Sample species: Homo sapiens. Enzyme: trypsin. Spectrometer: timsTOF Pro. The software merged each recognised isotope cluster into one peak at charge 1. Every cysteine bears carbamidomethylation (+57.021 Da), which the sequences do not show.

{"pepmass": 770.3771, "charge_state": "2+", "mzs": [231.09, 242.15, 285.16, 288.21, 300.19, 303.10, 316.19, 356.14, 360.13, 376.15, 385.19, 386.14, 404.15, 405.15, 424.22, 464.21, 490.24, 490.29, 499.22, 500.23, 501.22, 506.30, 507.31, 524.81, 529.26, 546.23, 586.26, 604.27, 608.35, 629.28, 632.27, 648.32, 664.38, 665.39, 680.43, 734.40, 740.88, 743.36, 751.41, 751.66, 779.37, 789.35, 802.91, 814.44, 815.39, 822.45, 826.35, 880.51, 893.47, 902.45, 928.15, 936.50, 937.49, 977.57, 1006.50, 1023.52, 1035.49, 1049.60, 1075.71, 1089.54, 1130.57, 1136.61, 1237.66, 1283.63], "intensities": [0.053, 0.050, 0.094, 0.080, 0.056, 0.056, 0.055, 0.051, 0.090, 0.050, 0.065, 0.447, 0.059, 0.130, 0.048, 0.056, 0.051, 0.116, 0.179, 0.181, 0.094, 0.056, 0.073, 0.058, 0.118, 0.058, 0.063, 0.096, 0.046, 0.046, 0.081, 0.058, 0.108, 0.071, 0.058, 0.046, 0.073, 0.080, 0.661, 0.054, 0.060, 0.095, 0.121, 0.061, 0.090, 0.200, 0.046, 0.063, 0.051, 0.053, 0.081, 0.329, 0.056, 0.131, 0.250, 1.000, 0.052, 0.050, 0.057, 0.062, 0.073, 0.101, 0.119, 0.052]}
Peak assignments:
y2: 288.21
b2: 303.10
a3: 376.15
b3-H2O: 386.14
b3: 404.15
b4-H2O: 499.22
y4: 506.30
b5-H2O: 586.26
b5: 604.27
y6: 664.38
y7: 751.41
b7: 789.35
y8: 822.45
y9: 936.50
y10-NH3: 1006.50
y10: 1023.52
y11: 1136.61
y12: 1237.66
Peptide: [Acetyl]-METLSNASGTFAIR
Estimated confidence: 99%
Chemical formula: C65H106N18O23S; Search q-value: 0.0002; Species: Homo sapiens; Observed mass: 1538.740 Da; Residues whose order the peaks leave open: M1-E2, G9-T10, F11-A12, I13-R14